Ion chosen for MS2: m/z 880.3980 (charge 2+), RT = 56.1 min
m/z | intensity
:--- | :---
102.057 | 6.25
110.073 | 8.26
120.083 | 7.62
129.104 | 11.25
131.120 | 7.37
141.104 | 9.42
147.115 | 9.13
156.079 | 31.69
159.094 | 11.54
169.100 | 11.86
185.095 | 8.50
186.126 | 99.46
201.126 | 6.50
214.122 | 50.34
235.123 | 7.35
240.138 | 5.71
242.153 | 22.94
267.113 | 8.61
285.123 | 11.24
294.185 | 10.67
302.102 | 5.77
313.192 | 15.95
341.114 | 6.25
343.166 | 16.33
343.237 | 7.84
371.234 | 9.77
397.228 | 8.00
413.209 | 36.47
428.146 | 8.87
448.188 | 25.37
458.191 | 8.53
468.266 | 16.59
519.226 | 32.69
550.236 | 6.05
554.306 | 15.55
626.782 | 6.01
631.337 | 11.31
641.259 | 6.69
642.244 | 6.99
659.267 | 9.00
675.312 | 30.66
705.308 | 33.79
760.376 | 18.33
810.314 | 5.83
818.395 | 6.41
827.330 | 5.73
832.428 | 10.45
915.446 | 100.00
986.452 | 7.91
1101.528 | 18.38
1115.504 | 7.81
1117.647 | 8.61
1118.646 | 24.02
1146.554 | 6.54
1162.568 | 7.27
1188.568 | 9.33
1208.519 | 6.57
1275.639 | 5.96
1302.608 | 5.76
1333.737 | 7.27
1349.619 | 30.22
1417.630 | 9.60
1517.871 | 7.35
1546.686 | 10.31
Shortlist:
* NVEDNSWPIWAYEH (secure)
Molecular formula: C81H106N20O25 | Monoisotopic mass: 1758.7638 Da | Explained intensity: 58% | Backbone bonds with an ion: 12 of 13 | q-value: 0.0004 | Specificity: one end was not made by the enzyme | Residues whose order the peaks leave open: N1-V2
What each peak is: 915.446: y7 | 186.126: a2 | 214.122: b2 | 705.308: y5 | 519.226: y4 | 156.079: y1 | 448.188: y3 | 1101.528: y8 | 760.376: int PIWAYE | 468.266: int PIWA | 343.166: b3 | 159.094: imm(W) | 285.123: y2 | 1546.686: y12 | 1417.630: y11 | 1188.568: y9 | 659.267: b6 | 267.113: y2-H2O | 458.191: b4 | 110.073: imm(H) | 397.228: int WPI | 642.244: b6-NH3 | 641.259: b6-H2O | 818.395: y6 | 102.057: imm(E) | 550.236: int WAYE | 1302.608: y10

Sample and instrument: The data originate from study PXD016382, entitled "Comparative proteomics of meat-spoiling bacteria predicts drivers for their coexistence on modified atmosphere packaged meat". Sample details: material: bacterial cells; medium: meat simulation medium; time: exponential growth phase. The proteins had been digested by trypsin. The spectra come from Q Exactive HF-X, and fragmentation was by HCD.